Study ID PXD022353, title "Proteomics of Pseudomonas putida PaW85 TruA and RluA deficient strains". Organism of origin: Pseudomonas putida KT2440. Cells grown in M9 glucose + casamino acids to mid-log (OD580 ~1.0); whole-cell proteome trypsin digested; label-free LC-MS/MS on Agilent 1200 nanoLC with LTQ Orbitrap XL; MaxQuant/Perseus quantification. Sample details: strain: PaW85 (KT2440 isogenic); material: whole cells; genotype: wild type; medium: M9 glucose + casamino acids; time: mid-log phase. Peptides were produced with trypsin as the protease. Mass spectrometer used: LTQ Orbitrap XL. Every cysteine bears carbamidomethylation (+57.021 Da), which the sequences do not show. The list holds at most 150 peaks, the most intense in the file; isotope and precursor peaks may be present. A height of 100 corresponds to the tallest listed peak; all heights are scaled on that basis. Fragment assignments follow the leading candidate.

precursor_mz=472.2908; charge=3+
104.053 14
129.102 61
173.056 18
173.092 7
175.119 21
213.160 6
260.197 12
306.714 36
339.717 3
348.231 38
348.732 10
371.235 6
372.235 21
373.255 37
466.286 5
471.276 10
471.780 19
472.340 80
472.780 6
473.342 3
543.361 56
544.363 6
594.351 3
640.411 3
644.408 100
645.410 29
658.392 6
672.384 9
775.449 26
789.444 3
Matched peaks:
m/z 104.05: M immonium
m/z 173.09: int(TA)
m/z 175.12: y1
m/z 373.26: y3
m/z 466.29: parent-H2O+++
m/z 543.36: y5
m/z 544.36: y5 isotope
m/z 594.35: y11++
m/z 640.41: b6
m/z 644.41: y6
m/z 645.41: y6 isotope
m/z 658.39: y12++
m/z 775.45: y7
Call: VKKGQVMTAVVVR
Certainty: near certain
Precursor error: +1.1 ppm; Matched intensity: 48%; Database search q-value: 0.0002; Organism: Pseudomonas putida; Measured neutral mass: 1413.851 Da; Residues whose order the peaks leave open: K3-V6, A9-V10